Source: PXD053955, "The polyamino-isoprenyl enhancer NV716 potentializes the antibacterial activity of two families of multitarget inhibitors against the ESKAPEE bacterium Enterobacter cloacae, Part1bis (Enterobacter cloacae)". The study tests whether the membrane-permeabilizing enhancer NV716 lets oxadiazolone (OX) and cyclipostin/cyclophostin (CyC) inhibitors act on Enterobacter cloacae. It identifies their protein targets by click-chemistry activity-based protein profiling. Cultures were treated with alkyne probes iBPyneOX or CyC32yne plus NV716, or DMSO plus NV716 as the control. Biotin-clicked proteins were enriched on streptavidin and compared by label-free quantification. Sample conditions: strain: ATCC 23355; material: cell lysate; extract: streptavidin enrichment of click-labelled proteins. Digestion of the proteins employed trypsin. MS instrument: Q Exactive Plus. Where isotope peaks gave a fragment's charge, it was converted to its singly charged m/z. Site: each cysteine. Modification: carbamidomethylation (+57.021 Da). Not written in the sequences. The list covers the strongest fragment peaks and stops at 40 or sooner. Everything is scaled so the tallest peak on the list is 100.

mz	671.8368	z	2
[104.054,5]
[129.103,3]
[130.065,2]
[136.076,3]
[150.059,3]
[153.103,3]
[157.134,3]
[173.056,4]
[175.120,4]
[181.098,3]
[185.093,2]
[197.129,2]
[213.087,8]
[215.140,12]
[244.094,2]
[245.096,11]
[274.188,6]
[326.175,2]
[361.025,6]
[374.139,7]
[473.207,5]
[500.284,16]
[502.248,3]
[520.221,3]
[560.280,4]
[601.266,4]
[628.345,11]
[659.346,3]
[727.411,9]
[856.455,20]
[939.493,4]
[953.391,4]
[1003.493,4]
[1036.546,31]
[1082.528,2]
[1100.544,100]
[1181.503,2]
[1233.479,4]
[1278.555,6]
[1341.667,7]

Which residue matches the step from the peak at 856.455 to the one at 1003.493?
The difference is 147.038, which corresponds to methionine (M) with oxidation, residue mass 147.035.

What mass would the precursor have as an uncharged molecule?
The neutral mass is 1341.659 Da, from (m/z − 1.00728) × 2.

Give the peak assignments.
{"104.054": "immonium M", "175.120": "y1", "215.140": "a2", "245.096": "PM[+15.9949] internal", "274.188": "y2", "326.175": "PEV internal", "374.139": "PM[+15.9949]E internal", "473.207": "PM[+15.9949]EV internal", "500.284": "y4", "502.248": "y8 2+", "601.266": "PM[+15.9949]EVQ internal", "628.345": "y5", "727.411": "y6", "856.455": "y7", "939.493": "y8-CH4SO", "1003.493": "y8", "1036.546": "y9-CH4SO", "1082.528": "y9-H2O", "1100.544": "y9"}

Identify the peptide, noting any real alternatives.
EIPM[+15.9949]EVQPEVR
Match probability: 0.99